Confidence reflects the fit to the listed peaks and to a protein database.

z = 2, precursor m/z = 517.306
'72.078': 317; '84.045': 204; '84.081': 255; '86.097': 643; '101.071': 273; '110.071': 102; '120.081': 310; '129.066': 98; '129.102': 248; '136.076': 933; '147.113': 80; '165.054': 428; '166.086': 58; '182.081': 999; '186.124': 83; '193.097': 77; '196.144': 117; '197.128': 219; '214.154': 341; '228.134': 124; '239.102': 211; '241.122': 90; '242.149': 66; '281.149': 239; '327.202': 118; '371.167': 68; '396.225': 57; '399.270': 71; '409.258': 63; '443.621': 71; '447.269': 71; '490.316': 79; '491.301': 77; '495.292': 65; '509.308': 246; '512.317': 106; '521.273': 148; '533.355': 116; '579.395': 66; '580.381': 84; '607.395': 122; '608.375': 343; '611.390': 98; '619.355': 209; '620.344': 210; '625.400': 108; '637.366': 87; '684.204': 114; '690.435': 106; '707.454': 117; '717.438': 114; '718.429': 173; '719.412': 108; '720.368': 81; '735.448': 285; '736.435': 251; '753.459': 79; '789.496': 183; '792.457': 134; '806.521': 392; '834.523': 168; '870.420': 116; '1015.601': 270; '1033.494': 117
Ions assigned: 182.081 (y1), 281.149 (y2), 792.457 (y7), 242.149 (b2), 625.400 (b6), 753.459 (b7), 409.258 (b4-H2O), 509.308 (b5-NH3), 607.395 (b6-H2O), 608.375 (b6-NH3), 736.435 (b7-NH3), 834.523 (b8-H2O), 101.071 (a1), 214.154 (a2), 186.124 (internal GK), 228.134 (internal VQ), 327.202 (internal VVQ), 84.045 (Q-NH3 immonium), 84.081 (K-NH3 immonium), 86.097 (L/I immonium), 136.076 (Y immonium)
Top hit: QIGKVVQVY
Confidence: 0.99
Mods: none | Calculated mass: 1032.5968 Da | Cleavages seen: 4 of 8 | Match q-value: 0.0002 | Residues the ladder does not order: Q1-I2, G3-V6

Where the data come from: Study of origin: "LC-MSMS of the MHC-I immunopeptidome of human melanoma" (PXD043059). Taxon: Homo sapiens. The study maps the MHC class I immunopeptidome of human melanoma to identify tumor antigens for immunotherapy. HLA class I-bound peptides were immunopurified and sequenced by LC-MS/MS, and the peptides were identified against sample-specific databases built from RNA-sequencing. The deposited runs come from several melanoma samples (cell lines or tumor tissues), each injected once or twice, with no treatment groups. The sample: extract: MHC class I immunoprecipitated peptides. No digest: the peptides were measured without adding a protease. The measurements were made on orbitrap.